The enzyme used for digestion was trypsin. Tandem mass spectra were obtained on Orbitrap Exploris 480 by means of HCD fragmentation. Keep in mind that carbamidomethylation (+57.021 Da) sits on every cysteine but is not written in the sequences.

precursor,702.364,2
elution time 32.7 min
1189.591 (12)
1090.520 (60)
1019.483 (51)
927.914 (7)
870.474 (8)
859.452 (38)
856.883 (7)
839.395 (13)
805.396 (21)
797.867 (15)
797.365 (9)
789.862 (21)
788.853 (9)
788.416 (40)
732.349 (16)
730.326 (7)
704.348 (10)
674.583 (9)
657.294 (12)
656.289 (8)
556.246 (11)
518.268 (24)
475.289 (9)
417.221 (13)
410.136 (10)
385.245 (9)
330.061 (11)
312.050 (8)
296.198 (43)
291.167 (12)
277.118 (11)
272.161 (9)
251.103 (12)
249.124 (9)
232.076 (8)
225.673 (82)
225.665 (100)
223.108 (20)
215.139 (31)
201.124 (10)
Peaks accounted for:
- 291.167: y3 +SGK
- 475.289: y5 +LA
- 788.416: y8 +SPE
- 859.452: y9 +A
- 1019.483: y10 +C
- 1090.520: y11 +A
- 1189.591: y12 +V
- 215.139: b2 +LT
- 385.245: b4 +VA
- 296.198: b3-H2O
- 272.161: int(TVA)
Ranking: {"LTVACASPELASGK": "near certain, 99%"}
Modified residues: only the fixed ones
Molecular formula: C59H102N16O21S
Monoisotopic mass: 1402.7126 Da
Intensity explained: 39%
Backbone bonds with an ion: 7 of 13
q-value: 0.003
Measured neutral mass: 1402.713 Da